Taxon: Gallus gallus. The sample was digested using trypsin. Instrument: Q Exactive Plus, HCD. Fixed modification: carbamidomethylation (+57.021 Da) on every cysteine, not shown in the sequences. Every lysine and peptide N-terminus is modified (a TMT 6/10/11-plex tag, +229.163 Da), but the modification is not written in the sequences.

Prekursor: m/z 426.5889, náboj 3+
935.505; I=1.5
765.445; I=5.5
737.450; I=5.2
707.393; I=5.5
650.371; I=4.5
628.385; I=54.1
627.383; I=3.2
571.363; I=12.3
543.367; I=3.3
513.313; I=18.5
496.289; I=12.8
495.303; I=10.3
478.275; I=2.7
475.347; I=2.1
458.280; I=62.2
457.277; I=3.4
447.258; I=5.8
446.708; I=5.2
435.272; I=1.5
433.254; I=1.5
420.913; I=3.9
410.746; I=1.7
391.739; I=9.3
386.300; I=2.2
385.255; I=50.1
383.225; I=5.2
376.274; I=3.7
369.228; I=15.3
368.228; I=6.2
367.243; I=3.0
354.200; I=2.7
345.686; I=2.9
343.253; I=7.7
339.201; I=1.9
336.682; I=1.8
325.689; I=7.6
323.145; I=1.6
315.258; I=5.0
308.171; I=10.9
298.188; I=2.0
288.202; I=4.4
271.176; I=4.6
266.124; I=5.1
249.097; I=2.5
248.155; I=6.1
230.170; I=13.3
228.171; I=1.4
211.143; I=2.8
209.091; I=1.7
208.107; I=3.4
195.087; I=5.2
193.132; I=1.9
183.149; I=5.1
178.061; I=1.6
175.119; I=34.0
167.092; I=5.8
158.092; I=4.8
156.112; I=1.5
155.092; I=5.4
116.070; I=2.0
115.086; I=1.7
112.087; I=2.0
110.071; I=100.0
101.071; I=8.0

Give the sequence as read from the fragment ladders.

The precursor sits at m/z 426.5889 with charge 3+, so the neutral mass is 1276.745 Da.

y series, reading in from the C-terminus, initial value water plus a proton (19.018):
y1 175.119: +156.101 = R
y2 288.202: +113.083 = L/I
y3 385.255: +97.053 = P
y4 513.313: +128.058 = Q
y5 650.371: +137.058 = H
y6 707.393: +57.022 = G
y8 935.505: +228.112 = possibly D + L/I, or E + V, or M + P (order not shown)
What remains between the final y ion and the whole peptide (MH+)? 342.25 = L/I with the terminal +229.16

b ions in order from the N-terminus, measured from a proton (1.007):
b1 343.253: +342.246 = L/I with the terminal +229.16
b2 458.280: +115.027 = D
b3 571.363: +113.083 = L/I
b4 628.385: +57.022 = G
b5 765.445: +137.060 = H

Peptide matched to the spectrum: IDIGHQPLR, computed mass 1276.745 Da. The ladders do not distinguish L from I.

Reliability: 99%
Fragment matches: 110.071 (H immonium) | 458.280 (b2) | 628.385 (b4) | 385.255 (y3) | 175.119 (y1) | 513.313 (y4) | 230.170 (tag ion) | 496.289 (y4-NH3) | 571.363 (b3) | 308.171 (IGH internal) | 495.303 (y4-H2O) | 101.071 (Q immonium) | 343.253 (b1) | 325.689 (y5++) | 368.228 (y3-NH3) | 167.092 (GH-CO internal) | 447.258 (b6++) | 765.445 (b5) | 707.393 (y6) | 737.450 (a5) | 195.087 (GH internal) | 383.225 (b5++) | 266.124 (HQ internal) | 183.149 (PL-CO internal) | 315.258 (a1) | 158.092 (y1-NH3) | 271.176 (y2-NH3) | 650.371 (y5) | 288.202 (y2) | 420.913 (parent-NH3+++) | 543.367 (a3) | 367.243 (y3-H2O) | 345.686 (y6-NH3++) | 211.143 (PL internal) | 354.200 (y6++) | 112.087 (R-NH3 immonium) | 339.201 (QPL internal) | 193.132 (y3++) | 410.746 (y7++) | 323.145 (GHQ internal) | 935.505 (y8)